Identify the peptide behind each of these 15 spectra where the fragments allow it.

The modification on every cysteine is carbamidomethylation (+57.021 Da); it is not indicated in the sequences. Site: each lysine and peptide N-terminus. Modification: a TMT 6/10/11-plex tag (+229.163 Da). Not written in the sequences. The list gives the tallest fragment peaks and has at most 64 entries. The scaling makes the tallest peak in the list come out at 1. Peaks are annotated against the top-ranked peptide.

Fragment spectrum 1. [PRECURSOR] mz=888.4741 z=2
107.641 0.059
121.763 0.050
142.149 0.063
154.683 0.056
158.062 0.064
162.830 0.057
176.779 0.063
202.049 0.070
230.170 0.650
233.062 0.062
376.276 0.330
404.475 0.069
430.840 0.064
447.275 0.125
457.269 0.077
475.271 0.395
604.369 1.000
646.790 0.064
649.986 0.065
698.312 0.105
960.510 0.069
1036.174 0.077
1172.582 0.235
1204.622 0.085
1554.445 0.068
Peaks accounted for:
376.276: y1 +K
604.369: y3 +PM
1204.622: y9
475.271: b3 +TGS
1172.582: b10
447.275: a3
230.170: whole tag
First choice: TGSPPFSGPDPMK, probability 90%
PTMs: only the fixed ones
Mass error: +0.4 ppm
Protein: cGMP-dependent protein kinase 1 (PRKG1, Q13976)
Species: Homo sapiens

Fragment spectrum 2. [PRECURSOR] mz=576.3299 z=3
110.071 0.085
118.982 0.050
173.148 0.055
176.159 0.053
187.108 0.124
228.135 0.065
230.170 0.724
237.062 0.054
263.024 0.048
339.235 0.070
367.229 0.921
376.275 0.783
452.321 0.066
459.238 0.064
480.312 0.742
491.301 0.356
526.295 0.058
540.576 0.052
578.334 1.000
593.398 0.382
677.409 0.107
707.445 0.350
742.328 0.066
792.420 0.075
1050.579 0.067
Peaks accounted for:
376.275: y1 +K
491.301: y2 +N[Deamidated]
578.334: y3 +S
677.409: y4 +V
792.420: y5 +D
367.229: b1 +H
480.312: b2 +L
593.398: b3 +I
707.445: b5 +GG
1050.579: b8 +LDD
339.235: a1
452.321: a2
187.108: int VS
228.135: int IGG
110.071: immonium H
230.170: whole tag
First choice: HLIGGLDDVSN[Deamidated]K, probability 99%
PTMs: deamidation on N11
Mass error: +0.7 ppm
Protein: cGMP-dependent protein kinase 1 (PRKG1, Q13976)
Species: Homo sapiens

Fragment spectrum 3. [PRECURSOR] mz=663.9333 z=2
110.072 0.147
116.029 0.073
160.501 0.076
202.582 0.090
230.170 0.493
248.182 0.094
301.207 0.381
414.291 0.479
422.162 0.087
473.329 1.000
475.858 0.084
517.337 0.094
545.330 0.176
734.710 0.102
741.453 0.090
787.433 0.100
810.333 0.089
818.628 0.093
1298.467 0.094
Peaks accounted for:
473.329: y2 +PK
301.207: b1 +A
414.291: b2 +L
545.330: b3 +M
741.453: b5 +PV
517.337: a3
230.170: whole tag
First choice: ALMPVIPK, probability 99%
PTMs: only the fixed ones
Mass error: +0.7 ppm
Protein: Serine/threonine-protein kinase D1 (PRKD1, Q15139)
Species: Homo sapiens

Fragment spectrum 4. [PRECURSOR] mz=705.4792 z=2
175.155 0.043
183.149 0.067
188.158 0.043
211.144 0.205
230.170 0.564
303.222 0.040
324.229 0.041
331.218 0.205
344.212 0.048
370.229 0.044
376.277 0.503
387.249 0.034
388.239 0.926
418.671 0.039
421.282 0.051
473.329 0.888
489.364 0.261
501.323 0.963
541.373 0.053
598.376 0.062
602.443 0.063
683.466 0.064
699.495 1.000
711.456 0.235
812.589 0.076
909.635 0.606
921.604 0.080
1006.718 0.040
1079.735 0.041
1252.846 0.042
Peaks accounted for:
376.277: y1 +K
489.364: y2 +I
602.443: y3 +L
699.495: y4 +P
812.589: y5 +L
909.635: y6 +P
1079.735: y8 +GI
331.218: b1 +T
388.239: b2 +G
501.323: b3 +I
598.376: b4 +P
711.456: b5 +L
921.604: b7 +PL
370.229: b2-H2O
303.222: a1
473.329: a3
683.466: a5
183.149: int IP-CO
211.144: int IP
324.229: int IPL
421.282: int IPLP
230.170: whole tag
First choice: TGIPLPLIK, probability 99%
PTMs: only the fixed ones
Mass error: +1.1 ppm
Protein: Cyclin-dependent kinase 2 (CDK2, P24941)
Species: Homo sapiens

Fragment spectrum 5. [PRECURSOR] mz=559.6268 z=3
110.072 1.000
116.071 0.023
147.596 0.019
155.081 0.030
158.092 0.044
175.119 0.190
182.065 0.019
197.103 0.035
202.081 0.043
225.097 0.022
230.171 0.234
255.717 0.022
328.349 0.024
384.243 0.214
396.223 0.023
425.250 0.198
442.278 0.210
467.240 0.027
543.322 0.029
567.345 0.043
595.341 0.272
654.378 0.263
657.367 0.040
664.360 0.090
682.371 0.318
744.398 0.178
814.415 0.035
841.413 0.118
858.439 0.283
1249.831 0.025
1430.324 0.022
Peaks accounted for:
175.119: y1 +R
442.278: y4 +PGI
543.322: y5 +T
657.367: y6 +N
744.398: y7 +S
858.439: y8 +N
384.243: b2 +PG
595.341: b4 +PN
682.371: b5 +S
467.240: b7^2 +HN
158.092: y1-NH3
425.250: y4-NH3
841.413: y8-NH3
664.360: b5-H2O
567.345: a4
654.378: a5
155.081: int GP
197.103: int SH-CO
202.081: int NS
225.097: int SH
110.072: immonium H
230.171: whole tag
First choice: PGPNSHNSNTPGIR, probability 99%
PTMs: only the fixed ones
Mass error: -0.4 ppm
Protein: Tyrosine-protein kinase HCK (HCK, P08631)
Species: Homo sapiens

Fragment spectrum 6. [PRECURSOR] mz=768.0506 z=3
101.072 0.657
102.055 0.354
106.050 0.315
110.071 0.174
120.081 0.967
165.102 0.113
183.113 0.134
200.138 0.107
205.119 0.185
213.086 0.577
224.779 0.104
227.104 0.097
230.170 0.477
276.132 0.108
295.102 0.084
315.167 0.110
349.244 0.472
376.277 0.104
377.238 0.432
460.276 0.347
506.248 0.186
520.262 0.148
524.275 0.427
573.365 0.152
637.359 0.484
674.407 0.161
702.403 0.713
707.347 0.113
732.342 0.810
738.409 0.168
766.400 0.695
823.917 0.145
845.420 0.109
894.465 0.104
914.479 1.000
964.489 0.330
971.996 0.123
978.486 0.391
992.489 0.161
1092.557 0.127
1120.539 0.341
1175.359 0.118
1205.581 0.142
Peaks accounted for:
106.050: y1 +S
205.119: y2 +V
377.238: b1 +F
524.275: b2 +M[Oxidation]
637.359: b3 +L
766.400: b4 +E
978.486: b6 +PD
315.167: y3-H2O
460.276: b2-CH4SO
702.403: b4-CH4SO
914.479: b6-CH4SO
349.244: a1
738.409: a4
506.248: int HRPD
520.262: int PEHR
732.342: int PDPEHR
101.072: immonium Q
102.055: immonium E
110.071: immonium H
120.081: immonium F
230.170: whole tag
First choice: FM[Oxidation]LEPDPEHRPDIFQVS, probability 80%

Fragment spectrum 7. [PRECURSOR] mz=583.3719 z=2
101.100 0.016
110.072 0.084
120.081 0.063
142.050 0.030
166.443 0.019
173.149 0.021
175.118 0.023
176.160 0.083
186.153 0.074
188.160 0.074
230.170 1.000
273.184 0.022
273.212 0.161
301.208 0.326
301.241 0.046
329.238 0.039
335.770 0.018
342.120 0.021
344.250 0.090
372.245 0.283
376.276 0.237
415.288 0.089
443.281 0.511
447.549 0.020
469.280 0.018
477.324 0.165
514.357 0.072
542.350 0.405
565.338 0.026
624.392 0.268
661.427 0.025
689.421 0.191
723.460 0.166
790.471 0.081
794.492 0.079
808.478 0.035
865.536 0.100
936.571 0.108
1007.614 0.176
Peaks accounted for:
376.276: y1 +K
477.324: y2 +T
624.392: y3 +F
723.460: y4 +V
794.492: y5 +A
865.536: y6 +A
301.208: b1 +A
372.245: b2 +A
443.281: b3 +A
542.350: b4 +V
689.421: b5 +F
790.471: b6 +T
273.212: a1
344.250: a2
415.288: a3
514.357: a4
661.427: a5
120.081: immonium F
230.170: whole tag
First choice: AAAVFTK, probability 99%
PTMs: only the fixed ones
Mass error: +1.7 ppm
Protein: Aldehyde dehydrogenase, mitochondrial (ALDH2, P05091)
Species: Homo sapiens

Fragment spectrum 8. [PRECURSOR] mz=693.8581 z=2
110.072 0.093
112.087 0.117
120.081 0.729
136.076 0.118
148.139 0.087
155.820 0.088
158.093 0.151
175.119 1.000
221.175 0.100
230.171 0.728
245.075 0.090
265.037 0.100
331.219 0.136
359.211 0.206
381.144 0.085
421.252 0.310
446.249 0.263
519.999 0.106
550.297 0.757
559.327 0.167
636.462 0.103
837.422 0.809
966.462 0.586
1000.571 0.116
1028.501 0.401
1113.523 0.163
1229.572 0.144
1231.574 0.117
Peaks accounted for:
175.119: y1 +R
421.252: y3 +FV
550.297: y4 +E
1028.501: y8
359.211: b1 +E
446.249: b2 +S
559.327: b3 +I
837.422: b5 +YD
966.462: b6 +E
1113.523: b7 +F
158.093: y1-NH3
331.219: a1
245.075: int DE
112.087: immonium R-NH3
120.081: immonium F
136.076: immonium Y
230.171: whole tag
First choice: ESIYDEFVR, probability 99%
PTMs: only the fixed ones
Mass error: -1.0 ppm
Protein: Aldehyde dehydrogenase 1A1 (ALDH1A1, P00352)
Species: Homo sapiens

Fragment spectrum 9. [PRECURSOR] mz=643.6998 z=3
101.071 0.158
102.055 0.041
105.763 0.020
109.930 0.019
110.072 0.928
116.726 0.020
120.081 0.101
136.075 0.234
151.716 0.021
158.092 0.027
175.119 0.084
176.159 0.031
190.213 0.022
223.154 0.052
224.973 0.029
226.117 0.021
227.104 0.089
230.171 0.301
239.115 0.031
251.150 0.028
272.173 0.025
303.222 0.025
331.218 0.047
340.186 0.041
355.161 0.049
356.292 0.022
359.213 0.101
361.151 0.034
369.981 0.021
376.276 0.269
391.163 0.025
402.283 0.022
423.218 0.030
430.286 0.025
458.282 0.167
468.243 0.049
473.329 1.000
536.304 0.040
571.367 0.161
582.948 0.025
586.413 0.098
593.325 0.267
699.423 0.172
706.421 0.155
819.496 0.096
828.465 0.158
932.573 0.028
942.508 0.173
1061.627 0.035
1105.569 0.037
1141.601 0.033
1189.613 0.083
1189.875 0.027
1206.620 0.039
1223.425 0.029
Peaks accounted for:
376.276: y1 +K
473.329: y2 +P
586.413: y3 +L
359.213: b1 +E
458.282: b2 +V
571.367: b3 +L
699.423: b4 +Q
828.465: b5 +E
942.508: b6 +N
1105.569: b7 +Y
1206.620: b8 +T
331.218: a1
430.286: a2
223.154: int HL-CO
239.115: int TH
251.150: int HL
101.071: immonium Q
102.055: immonium E
110.072: immonium H
136.075: immonium Y
230.171: whole tag
First choice: EVLQENYTHLPK, probability 99%
PTMs: only the fixed ones
Mass error: +0.1 ppm
Protein: Wee1-like protein kinase (WEE1, P30291)
Species: Homo sapiens

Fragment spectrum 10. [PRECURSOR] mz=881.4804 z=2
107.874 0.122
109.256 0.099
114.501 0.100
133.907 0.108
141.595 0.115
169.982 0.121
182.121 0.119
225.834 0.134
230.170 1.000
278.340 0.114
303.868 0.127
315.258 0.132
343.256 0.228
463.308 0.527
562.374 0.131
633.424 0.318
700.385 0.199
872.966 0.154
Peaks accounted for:
463.308: y2 +SK
562.374: y3 +V
633.424: y4 +A
343.256: b1 +I
700.385: b4 +NNE
315.258: a1
872.966: precursor-NH3^2
230.170: whole tag
First choice: INNEWQDAVSK, probability 99%
PTMs: only the fixed ones
Mass error: -0.0 ppm
Protein: Aldehyde dehydrogenase X, mitochondrial (ALDH1B1, P30837)
Species: Homo sapiens

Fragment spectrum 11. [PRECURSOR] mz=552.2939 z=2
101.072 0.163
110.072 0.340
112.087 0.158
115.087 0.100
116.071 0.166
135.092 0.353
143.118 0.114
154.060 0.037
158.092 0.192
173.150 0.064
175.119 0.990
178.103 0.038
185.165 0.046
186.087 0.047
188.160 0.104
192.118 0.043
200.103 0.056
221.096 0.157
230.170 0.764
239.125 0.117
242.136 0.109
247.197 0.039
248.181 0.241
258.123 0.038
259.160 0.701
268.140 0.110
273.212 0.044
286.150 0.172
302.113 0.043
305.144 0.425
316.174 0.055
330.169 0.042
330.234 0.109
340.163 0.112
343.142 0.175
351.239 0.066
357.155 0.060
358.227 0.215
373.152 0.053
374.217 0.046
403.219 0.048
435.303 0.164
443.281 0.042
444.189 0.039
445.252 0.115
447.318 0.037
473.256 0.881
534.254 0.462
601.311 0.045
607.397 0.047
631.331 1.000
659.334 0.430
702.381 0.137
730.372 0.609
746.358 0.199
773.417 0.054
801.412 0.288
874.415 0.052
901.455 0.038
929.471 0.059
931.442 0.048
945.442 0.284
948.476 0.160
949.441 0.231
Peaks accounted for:
175.119: y1 +R
374.217: y3 +AQ
445.252: y4 +A
631.331: y5 +W
746.358: y6 +D
358.227: b1 +Q
473.256: b2 +D
659.334: b3 +W
730.372: b4 +A
801.412: b5 +A
929.471: b6 +Q
158.092: y1-NH3
286.150: y2-NH3
330.234: a1
702.381: a4
773.417: a5
200.103: int AQ
258.123: int WA
302.113: int DW
373.152: int DWA
444.189: int DWAA
101.072: immonium Q
112.087: immonium R-NH3
230.170: whole tag
First choice: QDWAAQR, probability 99%
PTMs: only the fixed ones
Mass error: +0.9 ppm
Protein: Serine/threonine-protein kinase 16 (STK16, O75716)
Species: Homo sapiens

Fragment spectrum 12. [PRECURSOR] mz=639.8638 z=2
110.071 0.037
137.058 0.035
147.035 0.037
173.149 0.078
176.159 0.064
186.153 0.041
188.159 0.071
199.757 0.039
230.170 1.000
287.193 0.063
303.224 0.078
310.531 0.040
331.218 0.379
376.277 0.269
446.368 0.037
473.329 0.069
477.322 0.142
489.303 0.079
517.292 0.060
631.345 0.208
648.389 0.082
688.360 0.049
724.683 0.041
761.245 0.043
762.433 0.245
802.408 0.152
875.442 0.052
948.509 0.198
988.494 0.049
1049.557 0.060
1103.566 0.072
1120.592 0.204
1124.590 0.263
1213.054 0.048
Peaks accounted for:
376.277: y1 +K
477.322: y2 +T
648.389: y4 +GN
762.433: y5 +N
948.509: y6 +W
331.218: b1 +T
517.292: b2 +W
631.345: b3 +N
688.360: b4 +G
802.408: b5 +N
303.224: a1
489.303: a2
230.170: whole tag
First choice: TWNGNTK, probability 99%
PTMs: only the fixed ones
Mass error: -0.3 ppm
Protein: Tyrosine-protein kinase Fyn (FYN, P06241)
Species: Homo sapiens

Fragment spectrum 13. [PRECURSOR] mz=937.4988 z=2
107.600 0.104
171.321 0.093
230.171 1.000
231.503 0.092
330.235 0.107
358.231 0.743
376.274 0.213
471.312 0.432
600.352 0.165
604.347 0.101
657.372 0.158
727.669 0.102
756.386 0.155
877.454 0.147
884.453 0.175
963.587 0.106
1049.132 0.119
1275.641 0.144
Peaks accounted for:
376.274: y1 +K
756.386: y4 +GYC
884.453: y6 +GA
358.231: b1 +Q
471.312: b2 +L
600.352: b3 +E
657.372: b4 +G
877.454: b6 +YG
330.235: a1
230.171: whole tag
First choice: QLEGYGIGAGYCK, probability 99%
PTMs: only the fixed ones
Mass error: +1.1 ppm
Protein: Acyl-CoA dehydrogenase family member 11 (ACAD11, Q709F0)
Species: Homo sapiens

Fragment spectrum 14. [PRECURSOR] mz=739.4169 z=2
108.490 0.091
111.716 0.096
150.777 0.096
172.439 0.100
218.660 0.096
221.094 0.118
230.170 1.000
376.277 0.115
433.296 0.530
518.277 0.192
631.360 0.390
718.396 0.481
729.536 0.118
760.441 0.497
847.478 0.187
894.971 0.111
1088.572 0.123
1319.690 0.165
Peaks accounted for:
376.277: y1 +K
433.296: y2 +G
760.441: y5 +PTE
847.478: y6 +S
518.277: b4
631.360: b5 +L
718.396: b6 +S
230.170: whole tag
First choice: GGSSLSPTEGK, probability 99%
PTMs: only the fixed ones
Mass error: +0.2 ppm
Protein: High affinity nerve growth factor receptor (NTRK1, P04629)
Species: Homo sapiens

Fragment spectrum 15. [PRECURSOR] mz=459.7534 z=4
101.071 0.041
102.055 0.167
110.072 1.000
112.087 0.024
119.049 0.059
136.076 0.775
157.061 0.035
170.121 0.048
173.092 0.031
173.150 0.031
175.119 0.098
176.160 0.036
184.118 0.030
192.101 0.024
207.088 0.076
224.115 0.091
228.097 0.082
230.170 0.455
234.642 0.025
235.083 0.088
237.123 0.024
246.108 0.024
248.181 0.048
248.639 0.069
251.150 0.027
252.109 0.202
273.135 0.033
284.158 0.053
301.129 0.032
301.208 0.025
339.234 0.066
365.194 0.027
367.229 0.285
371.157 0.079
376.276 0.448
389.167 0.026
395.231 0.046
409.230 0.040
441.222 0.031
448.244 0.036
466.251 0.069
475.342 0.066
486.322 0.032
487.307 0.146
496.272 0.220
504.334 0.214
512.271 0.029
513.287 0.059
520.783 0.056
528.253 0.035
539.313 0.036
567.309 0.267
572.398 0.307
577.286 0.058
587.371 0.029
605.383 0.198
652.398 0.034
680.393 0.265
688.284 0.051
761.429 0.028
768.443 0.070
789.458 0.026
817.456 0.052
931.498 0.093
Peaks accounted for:
376.276: y1 +K
504.334: y2 +Q
605.383: y3 +T
768.443: y4 +Y
367.229: b1 +H
184.118: b1^2
496.272: b2 +E
248.639: b2^2
567.309: b3 +A
284.158: b3^2
680.393: b4 +L
817.456: b5 +H
409.230: b5^2
931.498: b6 +N
466.251: b6^2
486.322: y2-H2O
487.307: y2-NH3
587.371: y3-H2O
339.234: a1
539.313: a3
652.398: a4
789.458: a5
224.115: int HN-CO
251.150: int LH
252.109: int HN
273.135: int HY-CO
301.129: int HY
365.194: int LHN
389.167: int HNH
101.071: immonium Q
102.055: immonium E
110.072: immonium H
136.076: immonium Y
230.170: whole tag
First choice: HEALHNHYTQK, probability 99%
PTMs: only the fixed ones
Mass error: +0.0 ppm

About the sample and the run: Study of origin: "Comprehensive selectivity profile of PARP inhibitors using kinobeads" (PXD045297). The material is from Homo sapiens. The enzyme used for digestion was trypsin.